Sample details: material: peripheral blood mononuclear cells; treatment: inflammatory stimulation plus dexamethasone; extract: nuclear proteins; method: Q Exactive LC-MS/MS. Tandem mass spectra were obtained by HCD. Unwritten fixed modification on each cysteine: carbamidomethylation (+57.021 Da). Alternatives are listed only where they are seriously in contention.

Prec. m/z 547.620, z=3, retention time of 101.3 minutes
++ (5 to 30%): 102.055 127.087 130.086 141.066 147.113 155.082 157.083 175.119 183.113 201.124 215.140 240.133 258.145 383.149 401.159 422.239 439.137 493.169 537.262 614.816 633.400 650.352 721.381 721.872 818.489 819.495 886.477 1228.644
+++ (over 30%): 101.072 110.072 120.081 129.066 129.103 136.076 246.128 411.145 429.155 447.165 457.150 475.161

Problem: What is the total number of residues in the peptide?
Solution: Number of residues: 16.

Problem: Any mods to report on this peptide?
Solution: No modifications to list.

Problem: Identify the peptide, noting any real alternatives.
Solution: {"AGAGGVDNLHVLDFQK": "firm"}

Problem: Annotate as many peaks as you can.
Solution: a2 at 101.072 | immonium H at 110.072 | immonium F at 120.081 | b2 at 129.066 | y1-H2O at 129.103 | y1-NH3 at 130.086 | y1 at 147.113 | y2-NH3 at 258.145 | y3 at 422.239 | y4 at 537.262 | y10²⁺ at 614.816 | y5 at 650.352 | y13²⁺ at 721.381 | y7 at 886.477 | y10 at 1228.644

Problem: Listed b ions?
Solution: b2.

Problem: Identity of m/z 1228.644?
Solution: Assignment for m/z 1228.644: y10, i.e. the last 10 residues (DNLHVLDFQK), charge 1+.